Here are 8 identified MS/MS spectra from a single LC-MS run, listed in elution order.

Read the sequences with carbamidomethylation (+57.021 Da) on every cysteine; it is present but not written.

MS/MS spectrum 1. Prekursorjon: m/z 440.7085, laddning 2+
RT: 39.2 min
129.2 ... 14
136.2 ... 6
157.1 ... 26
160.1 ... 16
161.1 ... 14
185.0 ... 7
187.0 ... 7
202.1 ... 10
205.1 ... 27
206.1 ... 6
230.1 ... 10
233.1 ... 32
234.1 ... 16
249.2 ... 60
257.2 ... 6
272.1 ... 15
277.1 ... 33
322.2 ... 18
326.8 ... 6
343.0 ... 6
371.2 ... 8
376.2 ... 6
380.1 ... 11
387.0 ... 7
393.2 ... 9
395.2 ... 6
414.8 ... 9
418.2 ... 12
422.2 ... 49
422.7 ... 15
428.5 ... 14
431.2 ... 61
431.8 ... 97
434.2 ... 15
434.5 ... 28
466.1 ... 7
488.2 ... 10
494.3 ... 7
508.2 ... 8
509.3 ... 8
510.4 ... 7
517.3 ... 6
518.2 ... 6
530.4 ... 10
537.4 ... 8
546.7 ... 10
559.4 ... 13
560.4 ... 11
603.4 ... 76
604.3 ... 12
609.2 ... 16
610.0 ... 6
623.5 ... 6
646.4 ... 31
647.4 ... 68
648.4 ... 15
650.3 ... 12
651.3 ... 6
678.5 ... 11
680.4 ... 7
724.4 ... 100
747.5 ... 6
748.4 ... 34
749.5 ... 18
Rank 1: GVDDTAFR
Match probability: 98%
Fragment assignments: y6 (724.4) | parent-H2O 2+ (431.8) | b2 (157.1) | y2 (322.2) | y5 (609.2) | b3 (272.1) | a2 (129.2) | b5 (488.2) | y3 (393.2) | y4 (494.3) | b4 (387.0) | y3-NH3 (376.2)

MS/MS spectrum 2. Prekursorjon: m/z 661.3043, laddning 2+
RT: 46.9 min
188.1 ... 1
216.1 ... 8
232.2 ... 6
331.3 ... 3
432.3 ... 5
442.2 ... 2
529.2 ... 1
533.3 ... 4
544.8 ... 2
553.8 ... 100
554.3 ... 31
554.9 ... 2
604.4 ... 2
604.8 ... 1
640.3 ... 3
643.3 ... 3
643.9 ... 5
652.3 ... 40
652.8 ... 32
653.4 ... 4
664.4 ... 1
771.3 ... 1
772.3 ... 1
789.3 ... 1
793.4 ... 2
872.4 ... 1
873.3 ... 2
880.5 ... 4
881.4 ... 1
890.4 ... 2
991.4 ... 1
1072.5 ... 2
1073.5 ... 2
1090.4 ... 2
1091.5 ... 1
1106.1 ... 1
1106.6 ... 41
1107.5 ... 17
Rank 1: NTPESEMTTVGR
Match probability: 99%
Fragment assignments: y10 2+ (553.8) | y10 (1106.6) | parent-H2O 2+ (652.3) | y10 isotope (1107.5) | b2 (216.1) | y2 (232.2) | y4 (432.3) | y5 (533.3) | y8 (880.5) | y3 (331.3) | b6-H2O (640.3) | b10-H2O (1072.5) | b10 (1090.4) | b8 (890.4) | b4 (442.2) | b10 isotope (1091.5) | y8 isotope (881.4) | b7 (789.3) | b8-H2O (872.4) | b7-H2O (771.3)

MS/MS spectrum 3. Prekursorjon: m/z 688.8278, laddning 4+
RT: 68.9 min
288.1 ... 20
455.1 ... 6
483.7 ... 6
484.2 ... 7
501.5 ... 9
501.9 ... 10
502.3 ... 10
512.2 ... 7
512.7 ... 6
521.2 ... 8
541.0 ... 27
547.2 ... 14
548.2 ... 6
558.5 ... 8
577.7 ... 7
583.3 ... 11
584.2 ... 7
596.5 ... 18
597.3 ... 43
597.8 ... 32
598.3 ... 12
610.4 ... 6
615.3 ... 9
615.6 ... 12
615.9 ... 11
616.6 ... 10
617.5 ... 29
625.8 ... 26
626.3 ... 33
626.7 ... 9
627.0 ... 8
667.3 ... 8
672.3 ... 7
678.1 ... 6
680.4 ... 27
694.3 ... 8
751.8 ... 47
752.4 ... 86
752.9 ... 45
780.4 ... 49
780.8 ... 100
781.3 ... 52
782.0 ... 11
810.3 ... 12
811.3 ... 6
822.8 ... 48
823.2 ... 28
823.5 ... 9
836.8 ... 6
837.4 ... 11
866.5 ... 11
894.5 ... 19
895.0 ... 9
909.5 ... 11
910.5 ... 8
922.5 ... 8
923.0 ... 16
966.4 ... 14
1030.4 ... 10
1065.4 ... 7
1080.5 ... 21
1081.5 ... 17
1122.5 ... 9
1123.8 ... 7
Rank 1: DGDPAKPEVGGGLGPEPVKEEFGNGDGK
Match probability: 90%
Fragment assignments: y15 2+ (780.8) | y14 2+ (752.4) | y25 3+ (822.8) | b13 2+ (597.3) | b14 2+ (626.3) | b12 2+ or y10 2+ (541.0) | y10 or b12 (1080.5) | b3 (288.1) | b10 (966.4) | y6 (547.2) | y19 3+ (615.6) | b8 (810.3) | b9 (909.5) | y16 2+ or b18 2+ (837.4) | y14 3+ (501.9) | y19 2+ (922.5) | b9 isotope (910.5) | y7 (694.3) | b11 2+ (512.2) | b8 isotope (811.3) | y6 isotope (548.2) | b10 2+ (483.7)

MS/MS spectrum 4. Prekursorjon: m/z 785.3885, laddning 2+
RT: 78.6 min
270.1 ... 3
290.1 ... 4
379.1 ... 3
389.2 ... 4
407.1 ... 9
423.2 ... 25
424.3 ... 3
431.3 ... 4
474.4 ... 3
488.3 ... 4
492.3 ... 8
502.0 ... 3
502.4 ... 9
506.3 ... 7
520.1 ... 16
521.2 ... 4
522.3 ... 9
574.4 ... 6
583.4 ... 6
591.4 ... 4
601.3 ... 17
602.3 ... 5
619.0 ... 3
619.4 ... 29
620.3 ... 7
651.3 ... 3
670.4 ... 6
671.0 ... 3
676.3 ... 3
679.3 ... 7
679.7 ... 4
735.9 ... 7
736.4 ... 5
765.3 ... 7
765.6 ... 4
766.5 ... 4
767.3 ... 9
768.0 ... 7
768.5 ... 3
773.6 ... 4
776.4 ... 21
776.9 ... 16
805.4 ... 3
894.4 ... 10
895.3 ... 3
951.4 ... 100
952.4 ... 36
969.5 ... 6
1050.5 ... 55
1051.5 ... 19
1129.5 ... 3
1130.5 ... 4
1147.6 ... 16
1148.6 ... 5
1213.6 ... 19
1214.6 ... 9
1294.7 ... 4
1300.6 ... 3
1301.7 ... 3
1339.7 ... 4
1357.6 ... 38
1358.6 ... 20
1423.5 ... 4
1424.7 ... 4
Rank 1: VIGSYVGENEVFEK
Match probability: 99%
Fragment assignments: y8 (951.4) | y9 (1050.5) | y12 (1357.6) | y8 isotope (952.4) | b6 (619.4) | y3 (423.2) | parent-H2O 2+ (776.4) | y12 isotope (1358.6) | y9 isotope (1051.5) | y10 (1213.6) | b6-H2O (601.3) | b5 (520.1) | b11 (1147.6) | y7 (894.4) | y4 (522.3) | b5-H2O (502.4) | y10 isotope (1214.6) | a5 (492.3) | b6 isotope (620.3) | y6 (765.3) | y13 2+ (735.9) | b11 isotope (1148.6) | y12-H2O (1339.7) | b13 (1423.5) | b5 isotope (521.2) | b12 (1294.7) | b11-NH3 (1130.5) | a6 (591.4) | b13 isotope (1424.7) | y3 isotope (424.3) | y11 (1300.6) | b8 (805.4) | y11 isotope (1301.7) | b3 (270.1) | y5 (651.3) | y7 isotope (895.3) | b11-H2O (1129.5) | b7 (676.3)

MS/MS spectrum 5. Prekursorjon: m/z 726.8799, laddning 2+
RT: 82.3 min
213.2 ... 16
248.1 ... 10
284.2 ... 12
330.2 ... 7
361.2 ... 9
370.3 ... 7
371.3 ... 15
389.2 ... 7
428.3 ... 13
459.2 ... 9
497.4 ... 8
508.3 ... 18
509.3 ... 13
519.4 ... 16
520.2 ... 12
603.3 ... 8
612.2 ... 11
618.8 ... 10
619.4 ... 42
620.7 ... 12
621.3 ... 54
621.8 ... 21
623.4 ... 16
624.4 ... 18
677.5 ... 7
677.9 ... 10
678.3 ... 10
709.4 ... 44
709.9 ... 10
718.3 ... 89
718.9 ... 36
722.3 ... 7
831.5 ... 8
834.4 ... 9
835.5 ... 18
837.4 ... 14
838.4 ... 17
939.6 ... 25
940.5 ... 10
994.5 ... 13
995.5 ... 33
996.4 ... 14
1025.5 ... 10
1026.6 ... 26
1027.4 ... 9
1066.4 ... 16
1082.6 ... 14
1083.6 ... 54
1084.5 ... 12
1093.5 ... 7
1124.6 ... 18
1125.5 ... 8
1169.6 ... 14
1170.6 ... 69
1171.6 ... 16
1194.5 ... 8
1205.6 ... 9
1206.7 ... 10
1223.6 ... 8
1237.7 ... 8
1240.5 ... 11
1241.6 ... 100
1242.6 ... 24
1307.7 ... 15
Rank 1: VLASGSTDVDFLTK
Match probability: 99%
Fragment assignments: parent-H2O 2+ (718.3) | y12 2+ (621.3) | y4 (508.3) | b2 (213.2) | y5 (623.4) | b4 (371.3) | y11 (1169.6) | y10 (1082.6) | y7 (837.4) | b5 (428.3) | b3 (284.2) | y12 (1240.5) | y2 (248.1) | y9 (1025.5) | b12 (1205.6) | y3 (361.2) | y12-NH3 (1223.6) | b6-H2O (497.4) | y6 (722.3) | y13 2+ (677.5)

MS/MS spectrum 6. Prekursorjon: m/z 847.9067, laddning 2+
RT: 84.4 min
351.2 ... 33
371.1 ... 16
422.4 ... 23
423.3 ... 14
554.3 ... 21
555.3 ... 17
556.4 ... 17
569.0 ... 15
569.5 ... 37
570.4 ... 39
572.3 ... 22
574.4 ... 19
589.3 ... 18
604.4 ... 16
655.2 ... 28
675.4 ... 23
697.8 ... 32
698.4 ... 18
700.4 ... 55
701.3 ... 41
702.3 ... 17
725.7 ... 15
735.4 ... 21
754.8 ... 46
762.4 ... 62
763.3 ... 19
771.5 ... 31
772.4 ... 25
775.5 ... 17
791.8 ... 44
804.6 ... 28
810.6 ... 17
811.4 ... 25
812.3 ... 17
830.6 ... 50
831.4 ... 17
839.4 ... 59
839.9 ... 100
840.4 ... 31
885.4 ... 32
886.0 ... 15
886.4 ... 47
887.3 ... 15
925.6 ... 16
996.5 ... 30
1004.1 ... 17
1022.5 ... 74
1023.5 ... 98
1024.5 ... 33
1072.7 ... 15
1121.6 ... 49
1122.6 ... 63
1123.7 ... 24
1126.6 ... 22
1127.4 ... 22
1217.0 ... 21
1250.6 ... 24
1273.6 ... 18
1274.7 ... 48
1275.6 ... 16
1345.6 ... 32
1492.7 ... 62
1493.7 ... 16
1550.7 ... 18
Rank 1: LGMSGQVHNAMFAFGK
Match probability: 99%
Fragment assignments: y9 (1022.5) | y6 (700.4) | y10 (1121.6) | y5 (569.5) | y3 (351.2) | y8 (885.4) | y7 (771.5) | y4 (422.4) | b11 (1126.6) | b6 (574.4) | b12 (1273.6) | b8 (810.6) | b4-H2O (371.1)

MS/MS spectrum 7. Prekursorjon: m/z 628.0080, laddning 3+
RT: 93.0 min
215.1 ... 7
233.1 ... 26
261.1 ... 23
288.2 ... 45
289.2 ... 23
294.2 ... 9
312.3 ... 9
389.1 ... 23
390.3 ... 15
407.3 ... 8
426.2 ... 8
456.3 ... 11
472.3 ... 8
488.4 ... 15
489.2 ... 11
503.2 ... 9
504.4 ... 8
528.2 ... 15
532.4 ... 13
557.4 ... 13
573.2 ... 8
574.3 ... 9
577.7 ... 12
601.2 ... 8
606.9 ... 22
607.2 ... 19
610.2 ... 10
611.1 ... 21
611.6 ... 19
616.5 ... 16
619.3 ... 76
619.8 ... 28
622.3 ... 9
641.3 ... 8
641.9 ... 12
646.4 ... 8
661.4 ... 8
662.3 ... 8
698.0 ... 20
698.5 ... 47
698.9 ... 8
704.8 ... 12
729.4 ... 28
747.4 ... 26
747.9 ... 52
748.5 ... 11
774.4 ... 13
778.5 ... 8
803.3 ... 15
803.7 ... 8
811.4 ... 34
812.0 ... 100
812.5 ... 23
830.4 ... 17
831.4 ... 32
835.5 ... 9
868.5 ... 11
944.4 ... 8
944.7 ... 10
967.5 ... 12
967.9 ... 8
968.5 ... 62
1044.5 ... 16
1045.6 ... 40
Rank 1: M(+15.99)LQVLQLEHLSALSQR
Match probability: 99%
Fragment assignments: y13 2+ (747.9) | y14 2+ (811.4) | b6 (729.4) | a2 (233.1) | b2 (261.1) | b3 (389.1) | y12 2+ (698.0) | b10 2+ (611.6) | b4 (488.4) | y7 (774.4) | y10 2+ (577.7) | y15 2+ (868.5) | y8 2+ (456.3) | y4 (503.2) | y5 (574.3) | parent-H2O 3+ (622.3) | y11 2+ (641.3) | y6 (661.4) | b5 (601.2)

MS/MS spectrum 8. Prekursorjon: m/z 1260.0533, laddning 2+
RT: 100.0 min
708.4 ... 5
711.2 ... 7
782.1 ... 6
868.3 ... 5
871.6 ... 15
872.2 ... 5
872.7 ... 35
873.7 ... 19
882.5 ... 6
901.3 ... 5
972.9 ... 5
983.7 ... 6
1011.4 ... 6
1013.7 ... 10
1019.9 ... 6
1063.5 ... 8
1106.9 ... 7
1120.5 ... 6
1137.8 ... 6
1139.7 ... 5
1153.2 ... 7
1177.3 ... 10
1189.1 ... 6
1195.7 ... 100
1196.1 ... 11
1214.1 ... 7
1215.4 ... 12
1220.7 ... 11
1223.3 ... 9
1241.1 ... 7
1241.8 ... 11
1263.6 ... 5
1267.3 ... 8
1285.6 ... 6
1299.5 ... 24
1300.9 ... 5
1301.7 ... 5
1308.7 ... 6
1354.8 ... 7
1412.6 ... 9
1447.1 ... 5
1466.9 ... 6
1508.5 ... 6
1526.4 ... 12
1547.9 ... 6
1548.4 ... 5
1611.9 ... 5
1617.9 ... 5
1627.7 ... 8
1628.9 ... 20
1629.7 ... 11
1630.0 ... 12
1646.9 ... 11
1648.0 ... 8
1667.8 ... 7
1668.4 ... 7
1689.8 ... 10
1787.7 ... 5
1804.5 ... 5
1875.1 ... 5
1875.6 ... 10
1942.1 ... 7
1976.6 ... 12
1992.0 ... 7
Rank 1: SGILTATDYANLCQCESIEDMK
Match probability: 90%
Fragment assignments: y10 (1299.5) | y16 (1976.6) | y12 (1526.4) | b12 (1220.7) | y15 (1875.6) | y11 (1412.6) | y8 (1011.4)

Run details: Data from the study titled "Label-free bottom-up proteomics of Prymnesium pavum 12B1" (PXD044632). Derived from Prymnesium parvum. Sample conditions: strain: 12B1; material: lyophilized cell pellet; extract: tryptic peptides (urea/SDS lysate). Peptides were generated by digestion with trypsin. The measurements used Orbitrap Fusion as the mass spectrometer and CID for fragmentation. The fragment scans are low resolution (about ±0.5 m/z).